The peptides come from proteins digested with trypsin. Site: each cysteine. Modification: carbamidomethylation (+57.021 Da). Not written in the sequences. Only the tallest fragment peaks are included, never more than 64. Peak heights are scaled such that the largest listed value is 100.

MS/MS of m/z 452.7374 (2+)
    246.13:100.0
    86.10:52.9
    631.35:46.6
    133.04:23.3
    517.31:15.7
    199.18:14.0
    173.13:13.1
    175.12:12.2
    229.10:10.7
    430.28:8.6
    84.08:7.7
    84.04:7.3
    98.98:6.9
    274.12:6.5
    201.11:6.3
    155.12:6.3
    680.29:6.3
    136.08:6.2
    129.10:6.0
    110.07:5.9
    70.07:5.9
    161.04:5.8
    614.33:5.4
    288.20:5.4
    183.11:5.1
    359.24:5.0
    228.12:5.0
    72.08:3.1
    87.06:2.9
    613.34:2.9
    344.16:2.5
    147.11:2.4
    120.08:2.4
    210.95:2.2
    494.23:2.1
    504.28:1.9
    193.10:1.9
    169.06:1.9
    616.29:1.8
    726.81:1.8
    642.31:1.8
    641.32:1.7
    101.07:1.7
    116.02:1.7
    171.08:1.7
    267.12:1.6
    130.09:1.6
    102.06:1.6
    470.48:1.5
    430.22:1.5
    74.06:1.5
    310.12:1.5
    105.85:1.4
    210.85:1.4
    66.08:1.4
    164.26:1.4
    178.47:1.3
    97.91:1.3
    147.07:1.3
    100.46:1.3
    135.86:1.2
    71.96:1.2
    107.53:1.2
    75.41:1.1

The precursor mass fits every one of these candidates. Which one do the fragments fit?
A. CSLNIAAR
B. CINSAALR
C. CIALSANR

B = CINSAALR.

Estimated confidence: high, 99%
Ions assigned: 175.12 = y1, 288.20 = y2, 359.24 = y3, 430.28 = y4, 517.31 = y5, 631.35 = y6, 274.12 = b2, 613.34 = y6-H2O, 614.33 = y6-NH3, 133.04 = a1, 246.13 = a2, 344.16 = int NSAA, 86.10 = Imm-L/I, 87.06 = Imm-N